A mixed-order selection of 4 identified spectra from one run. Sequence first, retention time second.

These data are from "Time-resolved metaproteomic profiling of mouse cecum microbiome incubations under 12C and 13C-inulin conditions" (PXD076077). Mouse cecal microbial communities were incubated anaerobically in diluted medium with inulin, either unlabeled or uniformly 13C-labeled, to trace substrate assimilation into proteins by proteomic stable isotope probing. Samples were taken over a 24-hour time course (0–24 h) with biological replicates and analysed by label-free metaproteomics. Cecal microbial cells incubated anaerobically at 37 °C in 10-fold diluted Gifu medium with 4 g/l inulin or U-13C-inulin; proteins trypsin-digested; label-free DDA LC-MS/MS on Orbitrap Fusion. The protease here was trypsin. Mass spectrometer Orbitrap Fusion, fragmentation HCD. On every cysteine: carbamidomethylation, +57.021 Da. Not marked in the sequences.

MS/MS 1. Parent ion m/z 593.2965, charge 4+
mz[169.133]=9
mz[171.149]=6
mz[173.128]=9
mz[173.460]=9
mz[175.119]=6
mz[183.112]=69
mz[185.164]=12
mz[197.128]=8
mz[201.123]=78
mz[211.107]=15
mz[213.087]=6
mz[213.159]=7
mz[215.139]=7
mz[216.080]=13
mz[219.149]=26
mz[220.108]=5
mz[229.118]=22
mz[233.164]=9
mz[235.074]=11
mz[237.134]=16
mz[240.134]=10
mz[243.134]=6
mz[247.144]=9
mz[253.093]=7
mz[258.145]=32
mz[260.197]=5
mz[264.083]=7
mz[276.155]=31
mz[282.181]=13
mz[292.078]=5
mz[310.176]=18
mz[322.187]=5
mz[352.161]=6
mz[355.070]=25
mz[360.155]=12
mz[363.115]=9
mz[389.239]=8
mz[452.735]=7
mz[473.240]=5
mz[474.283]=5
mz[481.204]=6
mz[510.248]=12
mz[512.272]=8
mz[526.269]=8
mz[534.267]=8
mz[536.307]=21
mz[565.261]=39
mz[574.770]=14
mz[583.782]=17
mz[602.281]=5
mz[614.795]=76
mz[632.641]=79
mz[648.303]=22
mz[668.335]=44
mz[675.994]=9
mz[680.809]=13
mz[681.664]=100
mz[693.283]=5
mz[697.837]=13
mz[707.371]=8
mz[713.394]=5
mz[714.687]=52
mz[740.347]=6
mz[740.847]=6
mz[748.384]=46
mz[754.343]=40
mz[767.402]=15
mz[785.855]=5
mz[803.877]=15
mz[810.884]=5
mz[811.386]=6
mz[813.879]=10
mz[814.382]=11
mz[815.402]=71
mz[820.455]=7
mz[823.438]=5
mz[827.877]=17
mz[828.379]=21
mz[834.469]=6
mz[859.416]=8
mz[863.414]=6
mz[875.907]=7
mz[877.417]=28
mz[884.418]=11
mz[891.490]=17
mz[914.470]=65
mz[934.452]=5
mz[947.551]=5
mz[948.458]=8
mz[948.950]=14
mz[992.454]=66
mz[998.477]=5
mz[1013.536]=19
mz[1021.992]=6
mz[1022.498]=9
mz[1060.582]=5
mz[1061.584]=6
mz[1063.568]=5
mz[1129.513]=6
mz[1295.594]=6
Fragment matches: 276.155 y2, 389.239 y3, 536.307 y4, 748.384 y6, 992.454 y8, 1129.513 y9, 565.261 y9^2, 614.795 y10^2, 863.414 y14^2, 948.458 y16^2, 632.641 y16^3, 1021.992 y17^2, 681.664 y17^3, 714.687 y18^3, 229.118 b2, 258.145 y2-H2O, 859.416 y7-H2O, 211.107 b2-H2O, 310.176 b3-H2O, 201.123 a2, 213.087 int. PD, 215.139 int. IE-CO, 219.149 int. VF-CO, 237.134 int. VH, 243.134 int. IE, 247.144 int. VF, 253.093 int. HD, 352.161 int. DVH, 360.155 int. PDF, 473.240 int. PDFI, 474.283 int. FGIR, 481.204 int. EDVH, 602.281 int. PDFIE, 693.283 int. PEDVHD, 1022.498 y17^2 M+1
Top candidate: EVVFGIRPEDVHDEPDFIEK 99%
Elution time: 55.3 minutes

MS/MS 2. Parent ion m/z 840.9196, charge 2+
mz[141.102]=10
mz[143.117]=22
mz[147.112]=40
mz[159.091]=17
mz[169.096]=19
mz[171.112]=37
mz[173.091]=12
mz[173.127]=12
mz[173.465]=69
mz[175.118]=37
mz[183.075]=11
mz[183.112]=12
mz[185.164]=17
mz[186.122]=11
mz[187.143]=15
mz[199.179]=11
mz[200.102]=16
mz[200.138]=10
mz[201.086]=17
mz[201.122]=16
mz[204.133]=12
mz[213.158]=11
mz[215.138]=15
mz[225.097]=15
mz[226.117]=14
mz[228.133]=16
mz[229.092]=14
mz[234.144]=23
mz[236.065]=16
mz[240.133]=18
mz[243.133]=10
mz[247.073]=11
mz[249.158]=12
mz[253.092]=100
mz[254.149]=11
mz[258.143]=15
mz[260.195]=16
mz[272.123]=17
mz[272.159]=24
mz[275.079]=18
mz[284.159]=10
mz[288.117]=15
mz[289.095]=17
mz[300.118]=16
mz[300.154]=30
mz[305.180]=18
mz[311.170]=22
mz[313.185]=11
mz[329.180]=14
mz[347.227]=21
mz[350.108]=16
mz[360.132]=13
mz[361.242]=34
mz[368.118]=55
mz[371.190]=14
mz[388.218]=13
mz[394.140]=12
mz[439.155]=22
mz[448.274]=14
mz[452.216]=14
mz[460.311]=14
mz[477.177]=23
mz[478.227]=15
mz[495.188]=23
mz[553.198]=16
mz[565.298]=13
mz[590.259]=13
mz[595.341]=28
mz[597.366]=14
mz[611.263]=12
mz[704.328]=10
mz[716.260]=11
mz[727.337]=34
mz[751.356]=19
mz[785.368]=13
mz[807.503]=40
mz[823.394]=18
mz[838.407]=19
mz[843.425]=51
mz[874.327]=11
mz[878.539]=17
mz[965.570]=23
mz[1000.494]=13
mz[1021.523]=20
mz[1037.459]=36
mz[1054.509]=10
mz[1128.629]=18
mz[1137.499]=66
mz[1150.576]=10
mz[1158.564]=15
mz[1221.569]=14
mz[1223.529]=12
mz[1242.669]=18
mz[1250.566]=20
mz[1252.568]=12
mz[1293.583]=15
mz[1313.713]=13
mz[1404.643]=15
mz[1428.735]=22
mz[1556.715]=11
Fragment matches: 147.112 y1, 260.195 y2, 361.242 y3, 460.311 y4, 597.366 y5, 807.503 y7, 878.539 y8, 965.570 y9, 1128.629 y10, 1242.669 y11, 1313.713 y12, 1428.735 y13, 253.092 b2, 368.118 b3, 439.155 b4, 553.198 b5, 716.260 b6, 874.327 b8, 611.263 b11^2, 350.108 b3-H2O, 225.097 a2
Top candidate: DHDANYSAPLHVTLK 99%
Elution time: 30.3 minutes

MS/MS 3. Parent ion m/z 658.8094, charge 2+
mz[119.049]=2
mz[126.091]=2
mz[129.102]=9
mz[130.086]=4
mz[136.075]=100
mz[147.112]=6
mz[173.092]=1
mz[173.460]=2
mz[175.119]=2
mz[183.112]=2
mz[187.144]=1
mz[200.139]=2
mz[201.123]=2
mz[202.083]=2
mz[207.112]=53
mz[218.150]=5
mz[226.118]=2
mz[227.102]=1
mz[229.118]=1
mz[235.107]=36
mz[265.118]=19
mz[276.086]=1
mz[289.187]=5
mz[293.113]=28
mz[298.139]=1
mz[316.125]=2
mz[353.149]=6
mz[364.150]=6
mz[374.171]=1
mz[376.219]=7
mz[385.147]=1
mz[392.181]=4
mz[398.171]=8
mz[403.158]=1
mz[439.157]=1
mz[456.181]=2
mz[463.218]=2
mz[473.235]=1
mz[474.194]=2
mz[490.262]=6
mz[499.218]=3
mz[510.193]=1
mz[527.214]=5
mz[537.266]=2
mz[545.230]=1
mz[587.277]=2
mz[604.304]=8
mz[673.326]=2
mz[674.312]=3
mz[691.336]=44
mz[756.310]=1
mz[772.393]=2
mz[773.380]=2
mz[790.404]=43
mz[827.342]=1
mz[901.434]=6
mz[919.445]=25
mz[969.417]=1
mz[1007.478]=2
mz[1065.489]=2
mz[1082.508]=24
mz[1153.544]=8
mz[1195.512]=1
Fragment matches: 147.112 y1, 218.150 y2, 289.187 y3, 376.219 y4, 490.262 y5, 604.304 y6, 691.336 y7, 790.404 y8, 919.445 y9, 1082.508 y10, 1153.544 y11, 235.107 b2, 398.171 b3, 527.214 b4, 129.102 y1-H2O, 130.086 y1-NH3, 200.139 y2-H2O, 201.123 y2-NH3, 473.235 y5-NH3, 587.277 y6-NH3, 673.326 y7-H2O, 674.312 y7-NH3, 772.393 y8-H2O, 773.380 y8-NH3, 901.434 y9-H2O, 1065.489 y10-NH3, 207.112 a2, 499.218 a4, 202.083 int. SN, 229.118 int. EV, 265.118 int. YE-CO, 293.113 int. YE, 316.125 int. SNN, 364.150 int. AYE, 374.171 int. YEV-H2O, 392.181 int. YEV, 403.158 int. SNNS, 463.218 int. AYEV, 136.075 imm(Y)
Top candidate: YAYEVSNNSAAK 99%
Elution time: 13.8 minutes

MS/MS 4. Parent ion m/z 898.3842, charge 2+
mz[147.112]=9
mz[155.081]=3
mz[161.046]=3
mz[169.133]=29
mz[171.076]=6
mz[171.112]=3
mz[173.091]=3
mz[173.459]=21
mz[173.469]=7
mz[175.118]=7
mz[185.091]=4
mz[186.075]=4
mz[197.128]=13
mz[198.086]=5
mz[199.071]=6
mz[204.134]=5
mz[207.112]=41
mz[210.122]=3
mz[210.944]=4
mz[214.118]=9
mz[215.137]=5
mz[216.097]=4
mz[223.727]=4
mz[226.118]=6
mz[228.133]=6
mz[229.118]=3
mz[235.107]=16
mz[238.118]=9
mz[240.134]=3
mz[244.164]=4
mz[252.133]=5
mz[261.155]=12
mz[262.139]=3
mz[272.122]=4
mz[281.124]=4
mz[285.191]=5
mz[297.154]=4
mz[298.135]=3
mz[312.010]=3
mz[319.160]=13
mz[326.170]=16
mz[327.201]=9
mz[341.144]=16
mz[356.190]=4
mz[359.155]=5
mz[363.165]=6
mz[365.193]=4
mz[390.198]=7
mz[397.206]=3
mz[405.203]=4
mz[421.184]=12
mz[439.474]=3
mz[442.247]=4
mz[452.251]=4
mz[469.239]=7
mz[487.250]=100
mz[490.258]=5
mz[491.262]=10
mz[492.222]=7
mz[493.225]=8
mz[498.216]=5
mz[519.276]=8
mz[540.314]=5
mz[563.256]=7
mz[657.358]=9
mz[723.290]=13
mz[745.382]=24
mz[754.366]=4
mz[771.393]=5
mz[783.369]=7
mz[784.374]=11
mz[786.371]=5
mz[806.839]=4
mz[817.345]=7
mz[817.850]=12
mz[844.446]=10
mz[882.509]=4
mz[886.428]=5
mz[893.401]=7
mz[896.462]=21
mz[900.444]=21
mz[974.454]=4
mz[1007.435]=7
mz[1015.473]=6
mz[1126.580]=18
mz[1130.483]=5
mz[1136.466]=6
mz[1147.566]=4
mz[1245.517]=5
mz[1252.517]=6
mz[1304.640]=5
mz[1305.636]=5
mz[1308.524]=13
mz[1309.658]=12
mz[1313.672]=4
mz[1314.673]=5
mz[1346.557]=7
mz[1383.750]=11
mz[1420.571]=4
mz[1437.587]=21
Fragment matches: 147.112 y1, 262.139 y2, 319.160 y3, 390.198 y4, 487.250 y5, 657.358 y7, 771.393 y8, 886.428 y9, 1015.473 y10, 1130.483 y11, 1245.517 y12, 1346.557 y13, 235.107 b2, 363.165 b3, 469.239 y5-H2O, 754.366 y8-NH3, 207.112 a2, 226.118 int. PAG, 341.144 int. PAGD
Top candidate: SFQSTDDEDNGLPAGDK 99%
Elution time: 22.4 minutes